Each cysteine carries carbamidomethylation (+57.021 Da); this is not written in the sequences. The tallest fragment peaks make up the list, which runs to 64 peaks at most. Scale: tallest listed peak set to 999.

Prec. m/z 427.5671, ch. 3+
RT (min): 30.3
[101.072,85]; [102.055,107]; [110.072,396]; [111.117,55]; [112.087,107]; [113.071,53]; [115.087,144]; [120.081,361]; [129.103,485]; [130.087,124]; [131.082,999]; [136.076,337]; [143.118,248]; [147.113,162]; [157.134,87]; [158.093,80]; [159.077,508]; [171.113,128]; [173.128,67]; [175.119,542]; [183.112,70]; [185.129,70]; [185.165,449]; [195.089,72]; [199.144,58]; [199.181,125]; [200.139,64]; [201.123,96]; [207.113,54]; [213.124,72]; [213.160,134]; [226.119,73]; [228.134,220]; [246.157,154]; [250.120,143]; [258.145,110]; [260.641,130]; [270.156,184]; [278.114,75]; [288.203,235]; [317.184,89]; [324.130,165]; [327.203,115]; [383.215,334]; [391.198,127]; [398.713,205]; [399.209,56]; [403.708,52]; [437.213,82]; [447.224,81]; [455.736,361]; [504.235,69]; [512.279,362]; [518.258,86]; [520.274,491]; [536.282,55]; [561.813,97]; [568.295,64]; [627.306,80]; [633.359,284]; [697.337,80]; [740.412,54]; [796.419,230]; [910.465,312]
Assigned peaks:
175.119  y1 +R
246.157  y2 +A
383.215  y3 +H
520.274  y4 +H
260.641  y4++
633.359  y5 +L
317.184  y5++
796.419  y6 +Y
398.713  y6++
910.465  y7 +N
455.736  y7++
512.279  y8++ +I
561.813  y9++ +V
159.077  b2 +SA
258.145  b3 +V
158.093  y1-NH3
447.224  y7-NH3++
131.082  a2
143.118  AV-CO internal
171.113  AV internal
185.165  VI-CO internal
200.139  IN-CO internal
213.160  VI internal
228.134  IN internal
250.120  NY-CO internal
278.114  NY internal
327.203  VIN internal
391.198  INY internal
110.072  imm H
112.087  imm R-NH3
136.076  imm Y
Leading candidate: SAVINYLHHAR [0.99]
Calculated mass: 1279.6786 Da
Precursor error: +0.7 ppm
Cleavages seen: 9 of 10
Precursor neutral mass: 1279.679 Da
Stretches of unproven order: S1-A2
Probably mixed in: GHELVPQDDLR, 3+, precursor 426.89. Ions: b2 195.089, y2 288.203, b3 324.130, b4 437.213, y4 518.258, b5 536.282

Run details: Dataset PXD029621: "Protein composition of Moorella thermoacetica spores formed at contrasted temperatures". In terms of species, the sample is from Moorella thermoacetica ATCC 39073. Experimental condition: strain: ATCC 39073; material: spores; treatment: sporulation at 55 °C; medium: meat liver agar; extract: total spore protein extract. Digestion: trypsin. The instrument was Exactive Plus, and the fragmentation method was HCD.